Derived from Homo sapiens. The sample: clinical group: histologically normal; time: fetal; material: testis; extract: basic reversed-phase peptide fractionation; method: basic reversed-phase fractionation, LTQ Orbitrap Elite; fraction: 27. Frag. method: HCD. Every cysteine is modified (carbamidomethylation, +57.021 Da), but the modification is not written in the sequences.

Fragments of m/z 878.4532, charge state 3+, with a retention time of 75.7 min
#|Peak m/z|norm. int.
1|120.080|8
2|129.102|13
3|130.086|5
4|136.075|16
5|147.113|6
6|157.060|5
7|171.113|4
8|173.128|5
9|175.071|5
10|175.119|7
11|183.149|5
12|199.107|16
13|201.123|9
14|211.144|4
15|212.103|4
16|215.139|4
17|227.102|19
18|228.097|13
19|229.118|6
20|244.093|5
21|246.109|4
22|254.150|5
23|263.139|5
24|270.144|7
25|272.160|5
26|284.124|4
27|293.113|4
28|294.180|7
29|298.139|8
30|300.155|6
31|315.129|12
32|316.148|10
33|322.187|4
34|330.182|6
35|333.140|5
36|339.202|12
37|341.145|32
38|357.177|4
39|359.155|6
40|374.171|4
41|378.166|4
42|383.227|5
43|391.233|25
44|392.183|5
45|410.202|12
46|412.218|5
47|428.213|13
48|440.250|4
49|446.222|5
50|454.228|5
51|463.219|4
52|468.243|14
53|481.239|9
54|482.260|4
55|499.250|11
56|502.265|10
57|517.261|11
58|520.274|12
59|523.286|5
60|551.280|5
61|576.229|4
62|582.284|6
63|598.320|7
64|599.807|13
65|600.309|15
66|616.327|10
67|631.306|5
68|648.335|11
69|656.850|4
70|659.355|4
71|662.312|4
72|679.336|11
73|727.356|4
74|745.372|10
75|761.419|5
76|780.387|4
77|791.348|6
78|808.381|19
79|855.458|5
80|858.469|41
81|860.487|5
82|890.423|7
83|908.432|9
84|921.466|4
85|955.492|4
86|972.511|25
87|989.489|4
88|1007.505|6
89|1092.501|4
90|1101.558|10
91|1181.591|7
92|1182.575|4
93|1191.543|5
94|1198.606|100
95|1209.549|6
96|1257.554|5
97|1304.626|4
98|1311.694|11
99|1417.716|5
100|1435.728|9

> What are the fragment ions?
y(10) (1198.606); y(7) (858.469); int. PEN (341.145); y(3) (391.233); y(8) (972.511); int. PE (227.102); Imm-Y (136.075); int. PE-28 (199.107); y(10)(2+) M+1 (600.309); int. PLQE (468.243); b(5)-18 (428.213); y(10)(2+) (599.807); b(3)-18 (228.097); y(1)-18 (129.102); b(4)-18 (315.129); int. PLQ (339.202); y(4) (520.274); y(5) (648.335); b(6)-18 (499.250); b(6) (517.261); y(11) (1311.694); int. PENPLQ (679.336); b(7) (616.327); y(9) (1101.558); int. DSL (316.148); y(4)-18 (502.265); b(8) (745.372); int. SL (201.123); b(14) (1435.728); b(9) (908.432); Imm-F (120.080); int. DSL-18 (298.139); b(7)-18 (598.320); b(9)-18 (890.423); y(2) (294.180); y(10)-17 (1181.591); y(1) (147.113); int. VE (229.118); b(12) (1209.549); int. AVE (300.155); b(10) (1007.505); int. SL-28 (173.128); int. ASL-18 (254.150); b(12)-18 (1191.543); b(4) (333.140); int. LP-28 (183.149); int. ASL (272.160); y(5)-17 (631.306); b(14)-18 (1417.716); y(1)-17 (130.086); b(5) (446.222); y(6) (761.419); int. YV (263.139); int. VEY (392.183); int. EN (244.093); int. LPEN (454.228); b(2)-18 (157.060); y(9)(2+) (551.280); b(2) (175.071); int. LP (211.144); int. EPF (374.171); b(8)-18 (727.356); int. EY (293.113); int. AV (171.113); int. YVD (378.166); b(13)-18 (1304.626); int. NP (212.103); int. AVEY (463.219); b(10)-18 (989.489); b(3) (246.109); y(8)-17 (955.492)

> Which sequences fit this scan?
SSASLAVEYVDSLLPENPLQEPFK (confidence 99%)

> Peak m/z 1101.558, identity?
The m/z 1101.558 peak is y(9), meaning the last 9 residues (ENPLQEPFK), charge 1+.

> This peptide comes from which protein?
Methylsterol monooxygenase 1 (MSMO1, Q15800), residues 11 to 34.

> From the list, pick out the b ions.
b2, b3, b4, b5, b6, b7, b8, b9, b10, b12 and b14.

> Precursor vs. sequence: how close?
Referenced to the computed m/z of 878.4497, the error is +4.0 ppm.